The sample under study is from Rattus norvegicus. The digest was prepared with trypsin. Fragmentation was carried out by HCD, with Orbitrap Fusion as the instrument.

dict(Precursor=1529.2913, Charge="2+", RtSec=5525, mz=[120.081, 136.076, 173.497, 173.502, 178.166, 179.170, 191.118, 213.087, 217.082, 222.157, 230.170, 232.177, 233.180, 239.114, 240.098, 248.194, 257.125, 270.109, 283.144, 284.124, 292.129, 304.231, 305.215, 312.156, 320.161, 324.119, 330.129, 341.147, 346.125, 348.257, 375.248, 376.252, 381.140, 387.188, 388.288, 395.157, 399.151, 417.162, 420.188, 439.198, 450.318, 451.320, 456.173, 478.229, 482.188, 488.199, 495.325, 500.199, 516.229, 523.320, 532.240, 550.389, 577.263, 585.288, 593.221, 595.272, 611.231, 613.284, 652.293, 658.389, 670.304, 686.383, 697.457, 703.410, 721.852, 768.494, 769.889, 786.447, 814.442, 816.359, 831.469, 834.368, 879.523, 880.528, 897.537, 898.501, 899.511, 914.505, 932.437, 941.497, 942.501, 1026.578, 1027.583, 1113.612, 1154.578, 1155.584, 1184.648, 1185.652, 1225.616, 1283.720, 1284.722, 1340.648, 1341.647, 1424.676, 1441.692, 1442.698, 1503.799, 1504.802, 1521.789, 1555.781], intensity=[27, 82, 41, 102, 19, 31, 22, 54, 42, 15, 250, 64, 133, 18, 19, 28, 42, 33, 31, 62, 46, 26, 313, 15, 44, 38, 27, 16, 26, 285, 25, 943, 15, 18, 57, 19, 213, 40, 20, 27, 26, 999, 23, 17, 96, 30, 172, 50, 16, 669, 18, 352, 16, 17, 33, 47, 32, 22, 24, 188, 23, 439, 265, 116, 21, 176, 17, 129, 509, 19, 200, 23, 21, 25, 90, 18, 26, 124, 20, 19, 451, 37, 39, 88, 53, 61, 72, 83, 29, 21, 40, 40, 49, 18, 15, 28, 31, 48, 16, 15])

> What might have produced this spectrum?
[TMTpro]-AFYQQPDADTIGYVASEEAFVK[TMTpro]
Confidence in the match: 0.99
Competing matches: none in contention

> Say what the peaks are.
y(1)	451.320
y(2)	550.389
y(3)	697.457
y(4)	768.494
y(5)	897.537
y(6)	1026.578
y(7)	1113.612
y(8)	1184.648
y(9)	1283.720
y(11)	1503.799
b(1)	376.252
b(2)	523.320
b(3)	686.383
b(4)	814.442
b(5)	942.501
b(7)	1154.578
b(8)	1225.616
b(9)	1340.648
b(10)	1441.692
y(5)-H2O	879.523
b(10)-NH3	1424.676
a(1)	348.257
a(2)	495.325
a(3)	658.389
a(4)	786.447
a(5)	914.505
internal PD	213.087
internal DT	217.082
internal QQ	257.125
internal PDA	284.124
internal YQ	292.129
internal GYV	320.161
internal EEA	330.129
internal QPD	341.147
internal SEE	346.125
internal DTIG	387.188
internal PDAD	399.151
internal ASEE	417.162
internal YQQ	420.188
internal FYQ	439.198
internal PDADT	500.199
internal PDADTI	613.284
imm F	120.081
imm Y	136.076
whole tag	305.215
y(6) 13C	1027.583
b(7) 13C	1155.584
y(8) 13C	1185.652
b(9) 13C	1341.647
y(11) 13C	1504.802

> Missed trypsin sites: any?
No missed sites.

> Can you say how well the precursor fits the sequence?
The deviation from the calculated m/z of 1529.2887 is +1.7 ppm.